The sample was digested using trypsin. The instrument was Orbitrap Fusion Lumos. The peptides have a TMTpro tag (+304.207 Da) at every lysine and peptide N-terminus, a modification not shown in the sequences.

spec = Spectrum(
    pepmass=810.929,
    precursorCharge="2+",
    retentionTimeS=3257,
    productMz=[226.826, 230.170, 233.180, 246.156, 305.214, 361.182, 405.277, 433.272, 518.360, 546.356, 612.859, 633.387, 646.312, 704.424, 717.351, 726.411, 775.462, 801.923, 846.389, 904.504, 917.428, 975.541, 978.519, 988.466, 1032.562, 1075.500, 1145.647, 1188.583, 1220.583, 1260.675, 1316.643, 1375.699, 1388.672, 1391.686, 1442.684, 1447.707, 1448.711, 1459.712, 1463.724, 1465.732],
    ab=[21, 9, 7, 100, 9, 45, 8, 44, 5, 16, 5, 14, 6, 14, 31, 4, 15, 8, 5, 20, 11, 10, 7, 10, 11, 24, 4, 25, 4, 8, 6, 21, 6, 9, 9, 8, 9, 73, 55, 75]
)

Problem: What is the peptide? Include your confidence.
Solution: QLSAAEAGLDDAR (confident)

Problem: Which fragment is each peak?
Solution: 246.156 y2; 361.182 y3; 646.312 y6; 717.351 y7; 846.389 y8; 917.428 y9; 988.466 y10; 1075.500 y11; 1188.583 y12; 433.272 b1; 546.356 b2; 633.387 b3; 704.424 b4; 775.462 b5; 904.504 b6; 975.541 b7; 1032.562 b8; 1145.647 b9; 1260.675 b10; 1375.699 b11; 405.277 a1; 518.360 a2; 801.923 precursor-H2O(2+); 305.214 intact tag

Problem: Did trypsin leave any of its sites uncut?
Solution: No missed sites.

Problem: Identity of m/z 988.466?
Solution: The peak at m/z 988.466 comes from y10, that is, the last 10 residues (AAEAGLDDAR), charge 1+.

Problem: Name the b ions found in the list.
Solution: b1, b2, b3, b4, b5, b6, b7, b8, b9, b10 and b11.

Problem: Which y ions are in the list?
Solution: y2, y3, y6, y7, y8, y9, y10, y11 and y12.